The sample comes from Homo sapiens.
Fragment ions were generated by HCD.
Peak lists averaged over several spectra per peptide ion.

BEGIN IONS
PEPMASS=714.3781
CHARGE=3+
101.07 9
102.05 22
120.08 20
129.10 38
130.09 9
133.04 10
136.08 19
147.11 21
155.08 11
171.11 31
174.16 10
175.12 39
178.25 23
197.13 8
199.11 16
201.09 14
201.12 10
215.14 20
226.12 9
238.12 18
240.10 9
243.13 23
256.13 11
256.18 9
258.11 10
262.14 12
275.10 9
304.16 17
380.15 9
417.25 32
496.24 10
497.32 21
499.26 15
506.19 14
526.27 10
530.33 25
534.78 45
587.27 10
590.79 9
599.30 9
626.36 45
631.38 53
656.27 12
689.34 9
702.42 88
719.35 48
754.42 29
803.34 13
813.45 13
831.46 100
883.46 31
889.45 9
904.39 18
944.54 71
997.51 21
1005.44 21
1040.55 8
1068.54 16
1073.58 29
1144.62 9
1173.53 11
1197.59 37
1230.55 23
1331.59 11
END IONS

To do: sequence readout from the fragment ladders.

With m/z 714.3781 and charge 3+, the precursor has a neutral mass of 2140.112 Da.

y ladder, read from the C-terminal end, beginning with water plus a proton (19.018):
y1 175.12: +156.10 = R
y2 304.16: +129.04 = E
y3 417.25: +113.09 = L/I
y4 530.33: +113.08 = L/I
y5 631.38: +101.05 = T
y6 702.42: +71.04 = A
y7 831.46: +129.04 = E
y8 944.54: +113.08 = L/I
y9 1073.58: +129.04 = E
y10 1144.62: +71.04 = A
Step from the final y ion to the whole peptide (MH+): 996.50 = unidentified residues

b series read N-terminus first; origin at a proton (1.007):
b2 256.18: +255.17 = maybe R + V; order not shown
b4 497.32: +241.14 = maybe L/I + Q; order not shown
b5 626.36: +129.04 = E
b6 754.42: +128.06 = Q
b7 883.46: +129.04 = E
b8 997.51: +114.05 = N
b9 1068.54: +71.03 = A
b10 1197.59: +129.05 = E

Together the steps give (255.17 Da)(241.14 Da)EQENAELEATLLER, with each open stretch written as its mass. I and L are not distinguished.

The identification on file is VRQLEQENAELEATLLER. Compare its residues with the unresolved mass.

- VR: calculated 255.170, observed 255.17
- QL: calculated 241.143, observed 241.14
Whole peptide: calculated 2140.112 Da, measured 2140.112.

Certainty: confident, 99%
What each peak is:
ion	m/z
y7+	831.46
y6+	702.42
y8+	944.54
y5+	631.38
b5+	626.36
b9++	534.78
y1+	175.12
b10+	1197.59
y3+	417.25
b7+	883.46
b6+	754.42
y9+	1073.58
y4+	530.33
LE internal	243.13
imm. E	102.05
b4+	497.32
b8+	997.51
b2-NH3++	120.08
TL internal	215.14
y2+	304.16
b9+	1068.54
b8++	499.26
AE internal	201.09
y7-H2O+	813.45
b9-NH3++	526.27
EQ internal	258.11
EQ-H2O internal	240.10
imm. Q	101.07
b2+	256.18
b10++	599.30
y10+	1144.62
b10-NH3++	590.79
a9+	1040.55
TL-H2O internal	197.13